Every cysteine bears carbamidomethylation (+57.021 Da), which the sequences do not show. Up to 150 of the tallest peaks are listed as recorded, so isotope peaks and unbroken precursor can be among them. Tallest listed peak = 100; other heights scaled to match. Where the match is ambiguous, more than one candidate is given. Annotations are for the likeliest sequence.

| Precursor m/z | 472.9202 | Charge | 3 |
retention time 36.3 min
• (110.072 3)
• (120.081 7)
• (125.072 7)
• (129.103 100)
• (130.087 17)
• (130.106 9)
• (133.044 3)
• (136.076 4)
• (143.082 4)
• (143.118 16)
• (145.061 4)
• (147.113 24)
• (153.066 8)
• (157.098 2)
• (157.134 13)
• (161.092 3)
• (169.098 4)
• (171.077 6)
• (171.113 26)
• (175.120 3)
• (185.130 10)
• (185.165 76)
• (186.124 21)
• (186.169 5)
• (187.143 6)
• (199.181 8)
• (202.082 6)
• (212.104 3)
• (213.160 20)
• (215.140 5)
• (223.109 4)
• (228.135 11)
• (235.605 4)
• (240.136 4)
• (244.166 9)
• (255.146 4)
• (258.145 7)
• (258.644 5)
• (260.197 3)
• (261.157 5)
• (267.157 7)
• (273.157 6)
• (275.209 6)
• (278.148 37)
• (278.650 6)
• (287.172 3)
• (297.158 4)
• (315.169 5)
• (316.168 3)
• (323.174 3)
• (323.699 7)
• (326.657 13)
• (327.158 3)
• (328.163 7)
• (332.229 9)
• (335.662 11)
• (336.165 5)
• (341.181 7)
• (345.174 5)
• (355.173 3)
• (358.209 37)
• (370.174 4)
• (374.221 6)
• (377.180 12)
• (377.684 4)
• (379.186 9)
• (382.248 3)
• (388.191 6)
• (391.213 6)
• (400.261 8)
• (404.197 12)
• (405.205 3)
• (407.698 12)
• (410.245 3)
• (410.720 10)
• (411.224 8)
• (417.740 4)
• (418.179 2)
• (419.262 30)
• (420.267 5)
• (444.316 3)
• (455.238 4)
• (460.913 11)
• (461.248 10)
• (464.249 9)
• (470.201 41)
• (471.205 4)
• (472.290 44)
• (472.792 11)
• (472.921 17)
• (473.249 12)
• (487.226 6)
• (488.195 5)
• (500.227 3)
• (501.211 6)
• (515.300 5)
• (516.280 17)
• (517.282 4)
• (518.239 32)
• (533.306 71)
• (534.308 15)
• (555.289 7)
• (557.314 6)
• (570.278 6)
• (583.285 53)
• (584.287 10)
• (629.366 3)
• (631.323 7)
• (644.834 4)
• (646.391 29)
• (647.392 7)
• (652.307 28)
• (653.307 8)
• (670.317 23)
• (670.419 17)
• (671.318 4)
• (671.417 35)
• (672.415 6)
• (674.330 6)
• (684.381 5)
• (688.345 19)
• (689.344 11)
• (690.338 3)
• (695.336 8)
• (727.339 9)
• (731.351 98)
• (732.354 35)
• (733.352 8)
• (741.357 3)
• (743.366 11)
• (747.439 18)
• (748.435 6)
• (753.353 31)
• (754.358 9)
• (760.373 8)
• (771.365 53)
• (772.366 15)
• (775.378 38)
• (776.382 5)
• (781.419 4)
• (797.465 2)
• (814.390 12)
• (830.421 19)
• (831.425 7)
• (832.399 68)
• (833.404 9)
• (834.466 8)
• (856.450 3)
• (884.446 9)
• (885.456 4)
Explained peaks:
- y1 +K, 147.11
- y2 +K, 275.21
- y3 +G, 332.23
- y4 +S, 419.26
- y5 +N, 533.31
- y5^2+, 267.16
- y6 +L, 646.39
- y6^2+, 323.70
- y7 +T, 747.44
- y7^2+, 374.22
- y8 +S, 834.47
- y8^2+, 417.74
- b3 +(-17.03)-QSR, 355.17
- b4 +D, 470.20
- b4^2+, 235.61
- b5 +I, 583.29
- b6 +S, 670.32
- b6^2+, 335.66
- b7 +T, 771.37
- b8 +L, 884.45
- y1-H2O, 129.10
- y1-NH3, 130.09
- y5-H2O, 515.30
- y5-NH3, 516.28
- y6-NH3, 629.37
- b6-H2O, 652.31
- b6-H2O^2+, 326.66
- b7-H2O, 753.35
- b7-H2O^2+, 377.18
- a2, 171.08
- a5, 555.29
- a7, 743.37
- a8, 856.45
- precursor^3+, 472.92
- int SGK-H2O, 255.15
- int SGK, 273.16
- int LNS-H2O, 297.16
- int LNS, 315.17
- y1-H2O M+1, 130.11
- b6-H2O^2+ M+1, 327.16
- b6^2+ M+1, 336.17
- b7-H2O^2+ M+1, 377.68
- y4 M+1, 420.27
- b4 M+1, 471.21
- y5-NH3 M+1, 517.28
- y5 M+1, 534.31
- b5 M+1, 584.29
- y6 M+1, 647.39
- b6-H2O M+1, 653.31
- b6 M+1, 671.32
- y7 M+1, 748.44
- b7-H2O M+1, 754.36
- b7 M+1, 772.37
- b8 M+1, 885.46
Candidate: (-17.03)-QSRDISTLNSGKK
Assignment confidence: 99%
Runners-up: nothing close
Modifications: cyclisation to pyroglutamate on the N-terminus | Elemental formula: C58H101N19O22 | Error: +1.3 ppm | Intensity explained: 42% | Cleavages seen: 10 of 12 | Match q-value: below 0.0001 | Source protein: Dolichyl-diphosphooligosaccharide--protein glycosyltransferase subunit 1 (Rpn1, Q91YQ5) | Position in protein: 506-518

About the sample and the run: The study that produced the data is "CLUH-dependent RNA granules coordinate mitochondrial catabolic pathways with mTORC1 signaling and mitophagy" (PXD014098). The sample comes from Mus musculus. Proteins extracted in 4% SDS, acetone precipitated, reduced/alkylated, LysC/trypsin digested, SDB-RPS StageTip desalted; Easy nLC 1000 with 50 cm C18 column, 240 min gradient, Q Exactive Plus DDA top10 HCD; MaxQuant LFQ. Protein cleavage by trypsin. Fragmentation was carried out by HCD.